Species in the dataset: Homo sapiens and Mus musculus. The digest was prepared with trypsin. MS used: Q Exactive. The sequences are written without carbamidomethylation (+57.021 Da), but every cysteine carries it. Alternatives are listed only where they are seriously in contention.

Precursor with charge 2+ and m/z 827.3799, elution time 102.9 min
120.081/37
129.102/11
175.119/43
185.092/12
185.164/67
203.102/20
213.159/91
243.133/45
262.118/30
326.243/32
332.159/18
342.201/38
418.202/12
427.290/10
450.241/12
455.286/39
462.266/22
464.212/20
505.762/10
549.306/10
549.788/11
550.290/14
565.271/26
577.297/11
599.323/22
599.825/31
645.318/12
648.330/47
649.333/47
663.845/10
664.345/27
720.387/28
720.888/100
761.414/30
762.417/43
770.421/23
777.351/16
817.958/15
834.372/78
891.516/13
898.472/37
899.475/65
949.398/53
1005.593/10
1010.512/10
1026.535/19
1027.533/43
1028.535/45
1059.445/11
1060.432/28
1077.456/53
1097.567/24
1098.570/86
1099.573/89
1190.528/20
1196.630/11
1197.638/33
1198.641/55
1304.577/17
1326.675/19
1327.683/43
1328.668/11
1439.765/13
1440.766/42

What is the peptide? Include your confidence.
1. TTFNIQDGPDFQDR - high, 99%

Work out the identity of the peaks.
F immonium 120.081 | y1+ 175.119 | b2-H2O+ 185.092 | b2+ 203.102 | b3-H2O+ 332.159 | y3+ 418.202 | b4+ 464.212 | y4+ 565.271 | b5+ 577.297 | y6+ 777.351 | y7+ 834.372 | y8+ 949.398 | y9-H2O+ 1059.445 | y9-NH3+ 1060.432 | y9+ 1077.456 | y11+ 1304.577

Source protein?
Thioredoxin, mitochondrial (TXN2, Q99757, Homo sapiens), residues 60 to 73.

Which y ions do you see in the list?
y1, y3, y4, y6, y7, y8, y9 and y11.

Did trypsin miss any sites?
No missed cleavages.